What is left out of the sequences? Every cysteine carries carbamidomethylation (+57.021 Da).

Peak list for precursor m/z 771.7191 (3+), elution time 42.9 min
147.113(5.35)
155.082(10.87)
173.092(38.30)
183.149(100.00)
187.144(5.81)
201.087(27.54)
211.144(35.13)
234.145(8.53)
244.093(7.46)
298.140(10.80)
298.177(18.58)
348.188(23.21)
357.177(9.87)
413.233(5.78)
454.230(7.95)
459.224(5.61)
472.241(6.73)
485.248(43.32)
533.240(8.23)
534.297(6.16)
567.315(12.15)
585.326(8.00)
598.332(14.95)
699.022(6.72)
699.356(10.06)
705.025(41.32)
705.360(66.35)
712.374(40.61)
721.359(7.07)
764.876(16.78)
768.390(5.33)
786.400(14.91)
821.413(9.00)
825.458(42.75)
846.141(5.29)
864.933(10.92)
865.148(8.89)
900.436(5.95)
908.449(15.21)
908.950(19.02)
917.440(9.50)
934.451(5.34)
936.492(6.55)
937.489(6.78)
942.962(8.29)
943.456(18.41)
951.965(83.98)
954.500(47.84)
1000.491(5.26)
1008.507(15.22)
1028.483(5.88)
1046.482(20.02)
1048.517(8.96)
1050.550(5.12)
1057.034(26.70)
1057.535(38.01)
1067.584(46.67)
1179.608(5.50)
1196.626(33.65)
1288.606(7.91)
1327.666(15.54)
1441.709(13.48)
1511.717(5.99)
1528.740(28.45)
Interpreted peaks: y1+ +K at 147.113, y2+ +S at 234.145, y3+ +N at 348.188, y4+ +H at 485.248, y5+ +I at 598.332, y6+ +N at 712.374, y7+ +L at 825.458, y7++ at 413.233, y8+ +E at 954.500, y9+ +L at 1067.584, y9++ at 534.297, y10+ +E at 1196.626, y11+ +M at 1327.666, y12+ +N at 1441.709, y12++ at 721.359, y13+ +S at 1528.740, y13++ at 764.876, y14++ +I at 821.413, y15++ +S at 864.933, y16++ +S at 908.449, y17++ +S at 951.965, y18++ +I at 1008.507, y19++ +P at 1057.034, y19+++ at 705.025, b2+ +AE at 201.087, b3+ +P at 298.140, y8-H2O+ at 936.492, y9-NH3+ at 1050.550, y10-NH3+ at 1179.608, y13-NH3+ at 1511.717, y17-H2O++ at 942.962, y17-NH3++ at 943.456, y19-NH3++ at 1048.517, a2+ at 173.092, internal PI-CO at 183.149, internal PI at 211.144, internal PIS at 298.177, internal ELN at 357.177, internal PISSS at 472.241, internal PISSSI at 585.326, y19+++ isotope at 705.360, y16++ isotope at 908.950, y8-H2O+ isotope at 937.489, y19++ isotope at 1057.535
Suggested sequence: AEPISSSISNMELELNIHNSK [99%]
PTMs: none; Monoisotopic mass: 2312.1318 Da; Error: +1.6 ppm; Intensity explained: 86%; Backbone bonds with an ion: 19 of 20; Species: Homo sapiens; Precursor neutral mass: 2312.135 Da; Stretches of unproven order: A1-E2

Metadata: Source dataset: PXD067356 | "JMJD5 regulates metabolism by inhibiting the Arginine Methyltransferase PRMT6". The study's record names Homo sapiens and Mus musculus. Sample conditions: genotype: JMJD5 catalytically dead mutant. Protein digestion was performed with trypsin. Instrument used: Orbitrap Fusion Lumos. Fragmentation used: HCD.